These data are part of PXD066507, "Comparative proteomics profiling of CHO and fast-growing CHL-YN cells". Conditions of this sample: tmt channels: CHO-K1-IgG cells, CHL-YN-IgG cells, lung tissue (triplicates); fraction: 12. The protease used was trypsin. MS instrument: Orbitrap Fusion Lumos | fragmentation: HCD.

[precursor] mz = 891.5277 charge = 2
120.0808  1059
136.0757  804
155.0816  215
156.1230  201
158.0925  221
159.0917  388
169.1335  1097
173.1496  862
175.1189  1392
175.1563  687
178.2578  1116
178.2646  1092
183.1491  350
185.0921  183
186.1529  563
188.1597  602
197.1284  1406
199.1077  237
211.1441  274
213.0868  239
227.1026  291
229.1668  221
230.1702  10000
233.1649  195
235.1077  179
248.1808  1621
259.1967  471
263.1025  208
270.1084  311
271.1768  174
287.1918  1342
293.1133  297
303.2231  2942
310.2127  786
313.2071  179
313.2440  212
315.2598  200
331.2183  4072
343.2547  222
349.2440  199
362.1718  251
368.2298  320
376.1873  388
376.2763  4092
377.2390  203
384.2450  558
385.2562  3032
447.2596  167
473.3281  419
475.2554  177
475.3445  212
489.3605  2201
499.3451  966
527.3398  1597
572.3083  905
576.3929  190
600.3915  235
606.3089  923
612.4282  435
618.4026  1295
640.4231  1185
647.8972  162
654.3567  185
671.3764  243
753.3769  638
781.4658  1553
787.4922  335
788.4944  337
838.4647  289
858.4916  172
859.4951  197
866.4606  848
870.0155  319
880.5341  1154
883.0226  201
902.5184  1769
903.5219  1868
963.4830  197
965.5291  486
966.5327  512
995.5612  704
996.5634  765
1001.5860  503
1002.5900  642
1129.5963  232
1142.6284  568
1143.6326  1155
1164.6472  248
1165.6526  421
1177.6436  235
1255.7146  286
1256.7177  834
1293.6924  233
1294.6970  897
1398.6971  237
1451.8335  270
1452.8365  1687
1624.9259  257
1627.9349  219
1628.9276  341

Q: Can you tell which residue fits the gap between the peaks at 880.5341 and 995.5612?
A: Delta = 115.0271; match: aspartate (D) (residue mass 115.0269).

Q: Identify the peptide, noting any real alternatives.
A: (tmt)-TPVLFDVYEIK(tmt)
Certainty: confident

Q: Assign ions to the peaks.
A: y1 376.2763; y2 489.3605; y3 618.4026; y4 781.4658; y5 880.5341; y6 995.5612; y7 1142.6284; y8 1255.7146; y10 1451.8335; b1 331.2183; b3 527.3398; b4 640.4231; b5 787.4922; b6 902.5184; b7 1001.5860; b8 1164.6472; b9 1293.6924; y3-H2O 600.3915; a1 303.2231; a3 499.3451; a4 612.4282; internal PVL 310.2127; internal FDV 362.1718; internal LFD 376.1873; internal VLFD 475.2554; internal PVLFD 572.3083; internal PVLFDV 671.3764; imm. F 120.0808; imm. Y 136.0757; cleaved tag 230.1702; b5 M+1 788.4944; b6 M+1 903.5219; y6 M+1 996.5634

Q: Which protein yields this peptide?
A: Annexin (Anxa11, G3HHA9), residues 270 to 280.